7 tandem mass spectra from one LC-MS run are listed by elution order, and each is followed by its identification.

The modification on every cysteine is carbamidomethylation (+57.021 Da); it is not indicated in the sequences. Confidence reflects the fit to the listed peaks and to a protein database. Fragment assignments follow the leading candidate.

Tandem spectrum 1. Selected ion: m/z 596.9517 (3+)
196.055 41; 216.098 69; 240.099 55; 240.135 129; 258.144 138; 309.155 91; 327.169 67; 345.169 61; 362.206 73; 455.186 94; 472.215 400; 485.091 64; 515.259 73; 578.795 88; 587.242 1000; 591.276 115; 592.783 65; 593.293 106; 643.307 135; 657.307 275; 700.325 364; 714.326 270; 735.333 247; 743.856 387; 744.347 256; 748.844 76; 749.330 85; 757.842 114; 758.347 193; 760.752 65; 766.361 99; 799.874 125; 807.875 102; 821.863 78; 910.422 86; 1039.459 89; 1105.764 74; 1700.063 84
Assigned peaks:
  587.24 b5
  472.22 b4
  700.33 b6
  657.31 b11++
  714.33 b12++
  758.35 b13++ 13C
  258.14 y2-NH3
  591.28 parent-NH3+++
  757.84 b13++
  593.29 y10-NH3++
  807.88 y14-H2O++
  455.19 b4-NH3
  910.42 b8-NH3
  749.33 b13-NH3++
  821.86 b14++
  748.84 b13-H2O++
  362.21 y3
  216.10 int(SQ)
  592.78 b10++
Proposed sequence: RAEDDLAREQENSQK
Confidence: high, 99%

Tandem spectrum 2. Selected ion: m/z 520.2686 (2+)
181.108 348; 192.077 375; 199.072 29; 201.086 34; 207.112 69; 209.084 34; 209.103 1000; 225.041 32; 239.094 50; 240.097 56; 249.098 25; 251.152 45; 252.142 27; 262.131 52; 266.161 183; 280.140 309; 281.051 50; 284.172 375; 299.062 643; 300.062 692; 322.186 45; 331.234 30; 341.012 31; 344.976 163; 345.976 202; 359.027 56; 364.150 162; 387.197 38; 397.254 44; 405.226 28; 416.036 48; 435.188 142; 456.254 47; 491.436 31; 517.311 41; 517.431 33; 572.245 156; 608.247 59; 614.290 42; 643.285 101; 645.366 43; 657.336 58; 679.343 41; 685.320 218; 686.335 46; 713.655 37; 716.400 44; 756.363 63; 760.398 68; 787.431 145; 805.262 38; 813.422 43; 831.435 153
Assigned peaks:
  209.10 b2
  284.17 y2
  181.11 a2
  280.14 b3
  266.16 y2-H2O
  364.15 int(AYE)
  572.25 b5
  831.44 y7
  435.19 int(AYEA)
  643.29 b6
  760.40 y6
  756.36 b7
  262.13 b3-H2O
  322.19 int(ALH)
  397.25 y3
  813.42 y7-H2O
  252.14 a3
Proposed sequence: AHAYEALHK
Confidence: high, 99%

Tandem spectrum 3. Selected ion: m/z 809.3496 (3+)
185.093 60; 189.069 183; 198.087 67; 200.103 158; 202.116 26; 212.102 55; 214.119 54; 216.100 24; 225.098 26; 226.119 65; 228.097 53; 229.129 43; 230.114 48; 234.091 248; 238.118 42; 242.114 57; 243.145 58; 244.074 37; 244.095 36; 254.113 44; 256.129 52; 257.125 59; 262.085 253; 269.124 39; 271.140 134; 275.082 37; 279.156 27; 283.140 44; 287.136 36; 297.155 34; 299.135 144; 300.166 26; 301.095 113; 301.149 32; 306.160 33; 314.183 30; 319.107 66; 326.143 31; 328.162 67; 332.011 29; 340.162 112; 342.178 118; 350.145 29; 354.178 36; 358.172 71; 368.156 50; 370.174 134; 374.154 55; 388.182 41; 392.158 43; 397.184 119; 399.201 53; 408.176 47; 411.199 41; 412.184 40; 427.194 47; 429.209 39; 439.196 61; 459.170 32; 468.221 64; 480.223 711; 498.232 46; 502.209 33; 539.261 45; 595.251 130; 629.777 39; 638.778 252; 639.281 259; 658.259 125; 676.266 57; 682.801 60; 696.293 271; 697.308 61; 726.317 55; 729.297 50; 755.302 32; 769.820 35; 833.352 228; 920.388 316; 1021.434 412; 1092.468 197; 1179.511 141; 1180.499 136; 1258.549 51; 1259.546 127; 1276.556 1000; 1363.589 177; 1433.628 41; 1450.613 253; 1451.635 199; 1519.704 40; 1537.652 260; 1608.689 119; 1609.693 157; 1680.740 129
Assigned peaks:
  1276.56 y12
  480.22 y4
  1021.43 y9
  920.39 y8
  696.29 y6
  1537.65 y15
  639.28 y12++ 13C
  262.09 b2
  1450.61 y14
  638.78 y12++
  234.09 a2
  833.35 y7
  1092.47 y10
  1363.59 y13
  200.10 int(AGA)
  1609.69 y16 13C
  1179.51 y11
  271.14 int(AGAA)
  595.25 y5
  1259.55 y12-NH3
  658.26 b8-H2O
  397.18 int(ATSH)
  1608.69 y16
  301.10 b3-H2O
  319.11 b3
  185.09 int(SP)
  257.13 int(GAGA)
  676.27 b8
  212.10 int(TGA-H2O)
  214.12 int(AAA)
  256.13 int(PSA)
  1258.55 y12-H2O
  729.30 b9-H2O
  230.11 int(TGA)
  427.19 int(TSHT)
  408.18 y7-H2O++
  238.12 int(PSA-H2O)
  629.78 y12-H2O++
  244.07 b2-H2O
  287.14 int(GTGA)
  306.16 y2
  502.21 y9-H2O++
  301.15 int(AAAS)
  459.17 b5-H2O
  326.14 int(TSH)
  225.10 int(SH)
Proposed sequence: CTGTGAGAAAASSSPSATSHTDSSMR
Confidence: high, 99%

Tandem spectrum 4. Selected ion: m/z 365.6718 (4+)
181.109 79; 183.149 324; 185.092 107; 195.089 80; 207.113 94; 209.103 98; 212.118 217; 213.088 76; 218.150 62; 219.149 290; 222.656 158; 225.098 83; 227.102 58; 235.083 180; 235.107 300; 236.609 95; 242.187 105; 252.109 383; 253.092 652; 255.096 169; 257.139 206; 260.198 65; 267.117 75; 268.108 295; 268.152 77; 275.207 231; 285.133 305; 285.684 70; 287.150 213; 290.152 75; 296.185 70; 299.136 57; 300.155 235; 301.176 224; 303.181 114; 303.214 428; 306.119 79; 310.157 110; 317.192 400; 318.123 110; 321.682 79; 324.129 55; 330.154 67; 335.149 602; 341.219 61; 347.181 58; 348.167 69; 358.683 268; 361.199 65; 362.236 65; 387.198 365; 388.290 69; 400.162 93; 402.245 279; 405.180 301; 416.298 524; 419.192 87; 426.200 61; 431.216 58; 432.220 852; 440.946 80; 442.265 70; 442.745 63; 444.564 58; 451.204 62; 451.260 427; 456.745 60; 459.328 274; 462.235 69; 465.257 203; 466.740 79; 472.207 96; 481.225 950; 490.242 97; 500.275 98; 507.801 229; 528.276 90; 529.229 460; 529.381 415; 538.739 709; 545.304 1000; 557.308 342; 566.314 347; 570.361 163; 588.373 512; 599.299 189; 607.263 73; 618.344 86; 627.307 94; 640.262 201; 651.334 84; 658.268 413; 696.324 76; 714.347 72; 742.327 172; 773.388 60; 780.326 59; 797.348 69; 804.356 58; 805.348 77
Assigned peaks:
  481.23 y7++
  538.74 y8++
  335.15 y2
  529.23 y4
  658.27 y5
  405.18 y9+++
  219.15 a2
  640.26 y5-H2O
  318.12 y2-NH3
  490.24 int(FREG)
  472.21 y3
  236.61 y3++
  400.16 int(FHD)
  306.12 int(EGH-H2O)
  607.26 y9++
  797.35 y6-NH3
  330.15 b8+++
  324.13 int(EGH)
Proposed sequence: VFHDFREGHCR
Confidence: high, 99%

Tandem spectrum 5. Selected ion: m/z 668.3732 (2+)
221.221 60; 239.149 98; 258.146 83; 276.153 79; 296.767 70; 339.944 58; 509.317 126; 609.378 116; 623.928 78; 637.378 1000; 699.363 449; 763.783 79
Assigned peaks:
  637.38 b6
  699.36 y6
  509.32 b5
  239.15 b2-NH3
  258.15 y2-H2O
  276.15 y2
Proposed sequence: VRGPVQPPTQEK
Confidence: fairly high, 90%

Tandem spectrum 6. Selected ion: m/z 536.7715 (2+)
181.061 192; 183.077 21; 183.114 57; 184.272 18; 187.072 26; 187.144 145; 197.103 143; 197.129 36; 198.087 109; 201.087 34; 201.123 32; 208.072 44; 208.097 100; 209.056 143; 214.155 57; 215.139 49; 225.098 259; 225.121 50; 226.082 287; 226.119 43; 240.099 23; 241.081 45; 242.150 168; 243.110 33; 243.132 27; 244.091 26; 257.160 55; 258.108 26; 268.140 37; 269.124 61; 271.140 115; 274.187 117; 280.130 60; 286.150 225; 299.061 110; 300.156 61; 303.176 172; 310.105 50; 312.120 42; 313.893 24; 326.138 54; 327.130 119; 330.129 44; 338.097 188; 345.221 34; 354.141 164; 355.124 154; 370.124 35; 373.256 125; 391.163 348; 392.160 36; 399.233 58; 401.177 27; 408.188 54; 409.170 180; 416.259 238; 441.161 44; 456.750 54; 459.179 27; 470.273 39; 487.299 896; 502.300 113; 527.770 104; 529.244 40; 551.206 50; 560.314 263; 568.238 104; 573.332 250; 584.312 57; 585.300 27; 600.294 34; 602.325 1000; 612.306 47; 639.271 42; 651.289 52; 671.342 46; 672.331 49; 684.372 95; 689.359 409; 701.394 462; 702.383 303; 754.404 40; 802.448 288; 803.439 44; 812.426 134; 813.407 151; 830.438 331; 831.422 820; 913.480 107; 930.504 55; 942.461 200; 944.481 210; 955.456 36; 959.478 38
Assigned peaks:
  602.33 y5
  487.30 y4
  701.39 y6
  830.44 y7
  226.08 b2-NH3
  225.10 b2-H2O
  416.26 y3
  286.15 y2-NH3
  944.48 y8
  303.18 y2
  242.15 int(LQ)
  354.14 b3-H2O
  355.12 b3-NH3
  813.41 y7-NH3
  812.43 y7-H2O
  568.24 b5-H2O
  527.77 parent-H2O++
  684.37 y6-NH3
  300.16 int(DAL)
  399.23 y3-NH3
  214.16 int(LQ-CO)
  584.31 y5-H2O
  639.27 b6-H2O
  470.27 y4-NH3
  243.11 b2
  585.30 y5-NH3
  187.07 int(DA)
  244.09 int(NE)
Proposed sequence: QNEVDALQR
Confidence: high, 99%
Likely interfering peptide: AAQLESQGLR, 2+, precursor 536.79. Ions: b3 271.14, y5 560.31, y6 689.36, y7 802.45, y8 930.50

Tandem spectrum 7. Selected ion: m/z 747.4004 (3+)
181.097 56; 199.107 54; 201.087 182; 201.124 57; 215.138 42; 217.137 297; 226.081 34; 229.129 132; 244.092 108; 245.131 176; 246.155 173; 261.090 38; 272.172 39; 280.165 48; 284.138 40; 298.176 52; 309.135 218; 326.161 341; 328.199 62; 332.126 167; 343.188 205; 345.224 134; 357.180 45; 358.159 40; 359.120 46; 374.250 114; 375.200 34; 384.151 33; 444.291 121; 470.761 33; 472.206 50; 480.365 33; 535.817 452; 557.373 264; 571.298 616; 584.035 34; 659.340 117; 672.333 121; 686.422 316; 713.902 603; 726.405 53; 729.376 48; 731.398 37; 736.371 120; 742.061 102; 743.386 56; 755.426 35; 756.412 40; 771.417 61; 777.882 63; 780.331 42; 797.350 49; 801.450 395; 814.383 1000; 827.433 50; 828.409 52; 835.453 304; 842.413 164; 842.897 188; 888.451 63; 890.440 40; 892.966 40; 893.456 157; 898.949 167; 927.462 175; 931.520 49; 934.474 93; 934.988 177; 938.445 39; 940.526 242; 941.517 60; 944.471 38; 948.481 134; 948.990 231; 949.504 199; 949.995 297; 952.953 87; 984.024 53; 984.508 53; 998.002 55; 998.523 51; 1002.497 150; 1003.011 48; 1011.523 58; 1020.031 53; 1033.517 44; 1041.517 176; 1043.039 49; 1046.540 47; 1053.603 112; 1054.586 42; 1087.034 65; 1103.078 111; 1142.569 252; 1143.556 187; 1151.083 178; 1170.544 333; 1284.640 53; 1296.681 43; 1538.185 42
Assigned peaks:
  814.38 b6
  571.30 b4
  713.90 y12++
  535.82 y9++
  801.45 y7
  326.16 b2-NH3
  1170.54 b9
  686.42 y6
  835.45 y14++
  557.37 y5
  940.53 y8-NH3
  948.99 b15++ 13C
  343.19 b2
  949.50 y16++
  1041.52 b8
  927.46 b7
  246.16 y2
  898.95 b14++
  842.41 b13++
  345.22 y3
  948.48 b15++
  229.13 y2-NH3
  444.29 y4
  1053.60 y9-NH3
  244.09 int(DQ)
  777.88 b12++
  328.20 y3-NH3
  771.42 y13++
  998.00 b16++
  472.21 int(LDQD)
  797.35 b6-NH3
  359.12 int(DQD)
  1033.52 b17++
  1296.68 y11-NH3
  890.44 b14-NH3++
  892.97 y15++
  358.16 int(DEL)
  470.76 y8-NH3++
Proposed sequence: WRLDQDINELRDELVVAR
Confidence: high, 99%

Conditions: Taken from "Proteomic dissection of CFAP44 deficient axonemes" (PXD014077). Sample organism: Leishmania mexicana MHOM/GT/2001/U1103. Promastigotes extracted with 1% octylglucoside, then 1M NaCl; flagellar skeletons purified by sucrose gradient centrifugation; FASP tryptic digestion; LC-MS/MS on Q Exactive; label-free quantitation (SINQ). Sample conditions: strain: MHOM/GT/2001/U1103 Cas9 T7; material: flagellar skeletons (axonemes) of promastigotes; genotype: parental (Cas9 T7); extract: detergent- and salt-insoluble flagellar skeleton fraction. The peptides result from digestion with trypsin. The instrument was Q Exactive, and the fragmentation method was HCD.